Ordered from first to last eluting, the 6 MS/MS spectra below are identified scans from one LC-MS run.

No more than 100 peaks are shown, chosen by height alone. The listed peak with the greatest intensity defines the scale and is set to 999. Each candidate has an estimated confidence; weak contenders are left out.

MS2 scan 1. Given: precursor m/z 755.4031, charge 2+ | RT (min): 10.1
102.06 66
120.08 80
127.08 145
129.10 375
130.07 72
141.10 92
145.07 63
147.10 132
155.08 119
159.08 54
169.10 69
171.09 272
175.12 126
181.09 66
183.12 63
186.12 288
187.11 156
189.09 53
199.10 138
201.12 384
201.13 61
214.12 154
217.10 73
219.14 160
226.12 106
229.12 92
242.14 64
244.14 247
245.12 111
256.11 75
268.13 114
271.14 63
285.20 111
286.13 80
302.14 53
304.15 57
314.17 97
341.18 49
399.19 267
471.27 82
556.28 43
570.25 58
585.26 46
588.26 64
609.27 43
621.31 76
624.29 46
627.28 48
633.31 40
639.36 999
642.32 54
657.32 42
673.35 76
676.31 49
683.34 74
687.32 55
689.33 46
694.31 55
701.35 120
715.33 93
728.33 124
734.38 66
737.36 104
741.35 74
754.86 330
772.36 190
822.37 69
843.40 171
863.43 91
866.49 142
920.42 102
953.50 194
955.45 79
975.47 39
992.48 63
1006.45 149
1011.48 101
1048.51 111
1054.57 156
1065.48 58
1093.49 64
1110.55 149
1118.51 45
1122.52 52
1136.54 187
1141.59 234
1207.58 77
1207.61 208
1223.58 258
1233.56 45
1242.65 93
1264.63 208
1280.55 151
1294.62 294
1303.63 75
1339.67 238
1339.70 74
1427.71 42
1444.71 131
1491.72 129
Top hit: VAPTSTSNIPAPQAR [confident, 99%]
Modifications: none; Elemental formula: C64H108N20O22; Matched intensity: 16%; Bond coverage: 8 of 14; Order not shown by the fragments: V1-A2, N8-I9, P10-A11, P12-R15
Annotated peaks: 471.27 = y4, 639.36 = y6, 866.49 = y8, 953.50 = y9, 1054.57 = y10, 1141.59 = y11, 1242.65 = y12, 1339.70 = y13

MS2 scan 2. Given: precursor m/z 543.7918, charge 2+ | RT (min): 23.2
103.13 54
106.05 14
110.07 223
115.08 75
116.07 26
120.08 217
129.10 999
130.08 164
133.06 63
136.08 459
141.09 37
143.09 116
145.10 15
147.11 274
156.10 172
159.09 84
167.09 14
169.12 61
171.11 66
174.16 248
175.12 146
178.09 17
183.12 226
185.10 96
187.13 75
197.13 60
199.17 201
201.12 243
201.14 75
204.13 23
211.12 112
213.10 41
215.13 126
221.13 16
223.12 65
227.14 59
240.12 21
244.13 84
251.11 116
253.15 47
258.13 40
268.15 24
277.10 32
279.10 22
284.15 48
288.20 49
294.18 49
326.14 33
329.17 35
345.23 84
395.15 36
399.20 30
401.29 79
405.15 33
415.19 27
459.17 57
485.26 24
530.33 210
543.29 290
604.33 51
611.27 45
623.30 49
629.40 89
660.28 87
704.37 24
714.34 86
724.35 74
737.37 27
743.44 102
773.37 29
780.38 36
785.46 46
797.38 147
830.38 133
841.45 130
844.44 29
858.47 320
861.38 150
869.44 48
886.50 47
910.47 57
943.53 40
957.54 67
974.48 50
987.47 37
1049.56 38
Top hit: EVDNVEILR [confident, 99%]
Modifications: none; Elemental formula: C46H79N13O17; Matched intensity: 17%; Bond coverage: 8 of 8; Order not shown by the fragments: none
Annotated peaks: 175.12 = y1, 201.12 = a2, 288.20 = y2, 401.29 = y3, 530.33 = y4, 629.40 = y5, 743.44 = y6, 841.45 = y7-NH3, 858.47 = y7, 957.54 = y8

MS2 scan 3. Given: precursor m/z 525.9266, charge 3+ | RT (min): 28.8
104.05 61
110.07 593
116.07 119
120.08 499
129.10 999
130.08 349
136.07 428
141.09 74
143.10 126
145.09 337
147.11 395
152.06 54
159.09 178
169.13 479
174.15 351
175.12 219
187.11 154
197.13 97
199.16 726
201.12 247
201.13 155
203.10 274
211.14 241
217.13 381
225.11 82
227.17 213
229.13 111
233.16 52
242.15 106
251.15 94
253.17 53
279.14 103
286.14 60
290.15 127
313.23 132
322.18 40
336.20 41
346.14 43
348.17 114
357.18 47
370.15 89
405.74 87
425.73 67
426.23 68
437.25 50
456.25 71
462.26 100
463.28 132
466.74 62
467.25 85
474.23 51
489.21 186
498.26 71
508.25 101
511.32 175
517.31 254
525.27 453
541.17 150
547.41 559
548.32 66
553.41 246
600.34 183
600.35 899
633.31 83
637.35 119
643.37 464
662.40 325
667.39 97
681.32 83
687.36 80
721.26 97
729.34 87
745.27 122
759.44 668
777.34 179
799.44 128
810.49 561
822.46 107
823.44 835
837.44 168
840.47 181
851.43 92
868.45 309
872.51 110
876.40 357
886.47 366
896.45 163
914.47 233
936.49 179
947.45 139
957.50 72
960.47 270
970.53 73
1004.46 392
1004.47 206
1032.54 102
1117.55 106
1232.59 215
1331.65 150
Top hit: LMVDIGAVDEKDDR [fairly confident, 90%]
Modifications: none; Elemental formula: C65H110N18O25S; Matched intensity: 14%; Bond coverage: 10 of 13; Order not shown by the fragments: L1-M2, E10-D12
Annotated peaks: 104.05 = imm. M, 175.12 = y1, 290.15 = y2, 474.23 = y8 2+, 777.34 = y6, 799.44 = b8, 876.40 = y7, 886.47 = a9, 896.45 = b9-H2O, 914.47 = b9, 947.45 = y8, 1004.46 = y9, 1117.55 = y10, 1232.59 = y11, 1331.65 = y12

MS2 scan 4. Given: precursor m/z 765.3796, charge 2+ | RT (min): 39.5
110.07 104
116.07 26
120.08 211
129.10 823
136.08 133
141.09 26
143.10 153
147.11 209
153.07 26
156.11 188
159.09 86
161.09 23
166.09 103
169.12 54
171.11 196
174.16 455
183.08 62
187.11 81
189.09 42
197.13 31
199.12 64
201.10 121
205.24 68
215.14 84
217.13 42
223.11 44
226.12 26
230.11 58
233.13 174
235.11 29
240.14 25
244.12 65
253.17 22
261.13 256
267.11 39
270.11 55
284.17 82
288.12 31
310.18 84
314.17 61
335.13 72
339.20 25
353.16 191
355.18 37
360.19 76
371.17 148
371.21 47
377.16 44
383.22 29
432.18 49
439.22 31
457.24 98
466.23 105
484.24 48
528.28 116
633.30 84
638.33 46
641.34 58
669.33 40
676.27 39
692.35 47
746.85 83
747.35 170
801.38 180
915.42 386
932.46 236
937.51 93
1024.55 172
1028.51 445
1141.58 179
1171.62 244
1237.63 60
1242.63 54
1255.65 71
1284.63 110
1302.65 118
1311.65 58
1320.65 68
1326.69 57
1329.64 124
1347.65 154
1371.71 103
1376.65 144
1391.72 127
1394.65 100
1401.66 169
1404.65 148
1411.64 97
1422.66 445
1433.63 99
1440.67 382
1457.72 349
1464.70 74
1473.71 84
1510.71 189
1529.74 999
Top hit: EASTLLNTGDAFYK [confident, 99%]
Modifications: none; Elemental formula: C68H104N16O24; Matched intensity: 33%; Bond coverage: 9 of 13; Order not shown by the fragments: E1-S3, T8-D10
Annotated peaks: 120.08 = imm. F, 129.10 = y1-H2O, 136.08 = imm. Y, 147.11 = y1, 270.11 = b3-H2O, 288.12 = b3, 310.18 = y2, 457.24 = y3, 484.24 = b5-H2O, 528.28 = y4, 801.38 = y7, 915.42 = y8, 1028.51 = y9, 1141.58 = y10, 1242.63 = y11, 1311.65 = y12-H2O, 1529.74 = precursor

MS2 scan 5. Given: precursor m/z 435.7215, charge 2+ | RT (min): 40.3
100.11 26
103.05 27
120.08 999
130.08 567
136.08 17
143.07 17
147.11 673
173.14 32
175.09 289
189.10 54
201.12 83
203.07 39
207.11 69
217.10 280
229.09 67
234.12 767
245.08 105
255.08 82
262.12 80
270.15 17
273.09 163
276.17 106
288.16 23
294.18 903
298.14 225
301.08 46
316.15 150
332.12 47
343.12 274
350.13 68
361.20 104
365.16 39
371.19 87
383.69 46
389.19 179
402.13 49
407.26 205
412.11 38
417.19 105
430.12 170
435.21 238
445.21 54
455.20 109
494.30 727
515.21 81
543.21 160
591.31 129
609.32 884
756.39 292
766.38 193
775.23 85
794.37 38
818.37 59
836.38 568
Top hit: NFDSLFK [confident, 99%]
Modifications: none; Elemental formula: C41H59N9O12; Matched intensity: 53%; Bond coverage: 5 of 6; Order not shown by the fragments: S4-L5
Annotated peaks: 120.08 = imm. F, 147.11 = y1, 201.12 = int(SL), 203.07 = int(DS), 234.12 = a2, 262.12 = b2, 276.17 = y2-H2O, 294.18 = y2, 332.12 = int(FDS-H2O), 350.13 = int(FDS), 494.30 = y4, 591.31 = y5-H2O, 609.32 = y5, 756.39 = y6

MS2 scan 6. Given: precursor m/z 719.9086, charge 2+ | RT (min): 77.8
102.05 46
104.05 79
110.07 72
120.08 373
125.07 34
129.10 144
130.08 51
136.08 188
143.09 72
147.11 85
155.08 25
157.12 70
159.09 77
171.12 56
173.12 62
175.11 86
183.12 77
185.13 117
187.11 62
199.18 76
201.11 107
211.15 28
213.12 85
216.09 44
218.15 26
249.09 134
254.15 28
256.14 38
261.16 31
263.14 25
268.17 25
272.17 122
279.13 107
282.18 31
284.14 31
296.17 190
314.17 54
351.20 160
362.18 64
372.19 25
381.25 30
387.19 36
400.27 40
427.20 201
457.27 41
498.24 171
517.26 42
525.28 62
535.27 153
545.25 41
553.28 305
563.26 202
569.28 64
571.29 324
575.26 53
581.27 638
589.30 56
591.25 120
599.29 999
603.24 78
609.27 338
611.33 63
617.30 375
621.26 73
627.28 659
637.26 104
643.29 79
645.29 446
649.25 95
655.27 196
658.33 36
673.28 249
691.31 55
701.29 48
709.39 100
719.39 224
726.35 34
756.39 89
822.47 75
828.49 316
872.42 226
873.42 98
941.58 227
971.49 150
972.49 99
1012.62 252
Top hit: [Gln->pyro-Glu]-QIAMALSDILKPR [fairly confident, 90%]
Modifications: cyclisation to pyroglutamate on the N-terminus; Elemental formula: C64H111N17O18S; Matched intensity: 13%; Bond coverage: 4 of 12; Order not shown by the fragments: Q1-M4, S7-L10, K11-R13
Annotated peaks: 104.05 = imm. M, 268.17 = a3, 279.13 = b3-NH3, 400.27 = y3, 427.20 = b4, 498.24 = b5, 611.33 = b6, 828.49 = y7, 941.58 = y8, 1012.62 = y9

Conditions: The protease here was trypsin.